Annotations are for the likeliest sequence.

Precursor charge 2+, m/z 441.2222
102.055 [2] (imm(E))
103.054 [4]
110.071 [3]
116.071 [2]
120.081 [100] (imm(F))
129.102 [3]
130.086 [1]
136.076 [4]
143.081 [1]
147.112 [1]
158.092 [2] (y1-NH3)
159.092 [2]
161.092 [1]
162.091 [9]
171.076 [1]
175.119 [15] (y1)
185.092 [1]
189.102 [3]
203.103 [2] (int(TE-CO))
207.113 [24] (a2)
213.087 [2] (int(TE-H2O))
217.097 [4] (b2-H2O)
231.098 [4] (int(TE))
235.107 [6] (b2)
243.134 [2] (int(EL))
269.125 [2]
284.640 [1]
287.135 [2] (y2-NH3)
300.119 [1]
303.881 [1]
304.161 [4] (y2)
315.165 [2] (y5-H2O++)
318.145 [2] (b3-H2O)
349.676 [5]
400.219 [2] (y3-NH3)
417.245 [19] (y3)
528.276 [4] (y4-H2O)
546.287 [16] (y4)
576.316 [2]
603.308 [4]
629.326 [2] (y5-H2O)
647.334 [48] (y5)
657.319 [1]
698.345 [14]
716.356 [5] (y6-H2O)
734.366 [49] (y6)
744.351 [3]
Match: FSTELER
Estimated probability: 0.99
Calculated monoisotopic mass: 880.4290 Da
Share of listed intensity explained: 82%
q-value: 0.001
Protein: Switch-associated protein 70 (SWAP70, Q9UH65)
Protein positions: 387-393
Order not fixed by the main ion series: none

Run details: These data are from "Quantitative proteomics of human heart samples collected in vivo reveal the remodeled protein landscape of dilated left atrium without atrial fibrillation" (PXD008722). Material from Homo sapiens was analysed. Sample details: material: right atrium biopsy; clinical group: mitral valve regurgitation; fraction: 4. Peptides were generated by digestion with trypsin. Instrument = Q Exactive; fragmentation = HCD.